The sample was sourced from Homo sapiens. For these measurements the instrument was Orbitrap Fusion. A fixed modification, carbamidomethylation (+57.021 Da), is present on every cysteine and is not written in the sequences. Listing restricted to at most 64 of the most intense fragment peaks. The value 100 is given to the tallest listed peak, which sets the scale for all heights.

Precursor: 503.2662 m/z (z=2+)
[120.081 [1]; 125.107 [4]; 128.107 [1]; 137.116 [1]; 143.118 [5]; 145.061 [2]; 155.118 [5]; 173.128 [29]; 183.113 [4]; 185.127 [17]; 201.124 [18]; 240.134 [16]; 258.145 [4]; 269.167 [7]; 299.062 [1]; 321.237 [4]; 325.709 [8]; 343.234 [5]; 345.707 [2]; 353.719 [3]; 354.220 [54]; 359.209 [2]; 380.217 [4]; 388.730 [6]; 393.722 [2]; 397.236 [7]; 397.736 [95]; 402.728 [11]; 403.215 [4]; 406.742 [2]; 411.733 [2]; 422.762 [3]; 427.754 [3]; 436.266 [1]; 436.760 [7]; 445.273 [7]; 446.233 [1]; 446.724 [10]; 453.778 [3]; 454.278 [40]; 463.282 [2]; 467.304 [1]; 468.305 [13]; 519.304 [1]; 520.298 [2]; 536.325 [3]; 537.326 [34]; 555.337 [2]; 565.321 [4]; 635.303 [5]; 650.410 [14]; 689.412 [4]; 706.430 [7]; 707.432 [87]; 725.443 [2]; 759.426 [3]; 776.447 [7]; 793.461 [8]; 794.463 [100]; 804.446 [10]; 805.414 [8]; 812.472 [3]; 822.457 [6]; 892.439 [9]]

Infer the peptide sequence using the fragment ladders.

Precursor (2+) at m/z 503.2662: neutral mass 1004.518 Da.

Here is the y series, read from the C-terminus and starting from water plus a proton (19.018):
y1 185.127: +166.109 = R(+10.01)
y2 321.237: +136.110 = K(+8.01)
y3 468.305: +147.068 = F
y4 635.303: +166.998 = S(+79.97)
y6 805.414: +170.111 = a gap consistent with A + V, or G + L/I
y7 892.439: +87.025 = S
MH+ - last y ion: 113.09 = L/I

Here is the b series, read from the N-terminus and starting from a proton (1.007):
b2 201.124: +200.117 = a gap consistent with L/I + S, or T + V
b3 258.145: +57.021 = G

Joining the ladders at b 258.145 and y 635.303: 113.08 = L/I

Peptide: LSGLS(+79.97)FK(+8.01)R(+10.01) | calculated mass: 1004.518 Da. Note that the steps do not separate L from I.

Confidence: confident
Peak annotations: 120.081 imm. F, 145.061 int. SG, 173.128 a2, 183.113 b2-H2O, 185.127 y1, 201.124 b2, 240.134 b3-H2O, 258.145 b3, 269.167 y4-H3PO4(2+), 321.237 y2, 325.709 y5-H3PO4(2+), 354.220 y6-H3PO4(2+), 397.736 y7-H3PO4(2+), 446.724 y7(2+), 454.278 parent-H3PO4(2+), 468.305 y3, 537.326 y4-H3PO4, 635.303 y4, 650.410 y5-H3PO4, 707.432 y6-H3PO4, 794.463 y7-H3PO4, 805.414 y6, 892.439 y7